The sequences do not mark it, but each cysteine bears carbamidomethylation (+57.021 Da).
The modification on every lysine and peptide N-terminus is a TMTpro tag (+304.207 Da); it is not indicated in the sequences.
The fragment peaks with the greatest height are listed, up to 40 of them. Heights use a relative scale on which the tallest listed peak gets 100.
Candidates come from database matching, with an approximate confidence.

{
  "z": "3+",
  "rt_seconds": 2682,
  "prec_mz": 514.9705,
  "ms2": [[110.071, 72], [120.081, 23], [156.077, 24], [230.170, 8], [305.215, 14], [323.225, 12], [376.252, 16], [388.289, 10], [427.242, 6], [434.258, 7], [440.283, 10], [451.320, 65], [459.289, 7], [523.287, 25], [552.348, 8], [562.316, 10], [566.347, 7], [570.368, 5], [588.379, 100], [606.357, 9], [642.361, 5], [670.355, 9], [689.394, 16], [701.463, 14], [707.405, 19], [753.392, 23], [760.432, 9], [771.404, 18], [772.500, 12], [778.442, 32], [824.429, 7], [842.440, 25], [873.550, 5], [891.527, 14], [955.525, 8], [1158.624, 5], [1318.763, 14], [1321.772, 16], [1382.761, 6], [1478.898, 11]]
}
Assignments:
| m/z | ion |
|---|---|
| 451.320 | y1 +K |
| 588.379 | y2 +H |
| 701.463 | y3 +I |
| 772.500 | y4 +A |
| 873.550 | y5 +T |
| 376.252 | b1 +A |
| 523.287 | b2 +M[Oxidation] |
| 670.355 | b3 +F |
| 771.404 | b4 +T |
| 842.440 | b5 +A |
| 955.525 | b6 +I |
| 570.368 | y2-18 |
| 459.289 | b2-64 |
| 606.357 | b3-64 |
| 707.405 | b4-64 |
| 753.392 | b4-18 |
| 778.442 | b5-64 |
| 824.429 | b5-18 |
| 891.527 | b6-64 |
| 642.361 | a3 |
| 110.071 | immonium H |
| 120.081 | immonium F |
| 305.215 | cleaved tag |
Candidates, best first: {"AM[Oxidation]FTAIHK": "secure"}
PTMs: oxidation on M2 | Molecular formula: C58[13C]14H117N13[15N]4O17S | Calculated mass: 1541.8885 Da | Explained intensity: 75% | Backbone bonds with an ion: 7 of 7 | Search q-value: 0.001 | Protein match: GMP reductase 1 (Gmpr, Q9Z244) | Location: 71-78 | Protein's organism: Rattus norvegicus | Precursor neutral mass: 1541.890 Da | Order taken from the database: none

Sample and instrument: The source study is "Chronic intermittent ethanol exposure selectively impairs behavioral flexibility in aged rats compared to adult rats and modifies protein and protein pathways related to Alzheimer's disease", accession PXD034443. Derived from Rattus norvegicus. Digestion enzyme: trypsin. Source instrument: Q Exactive HF.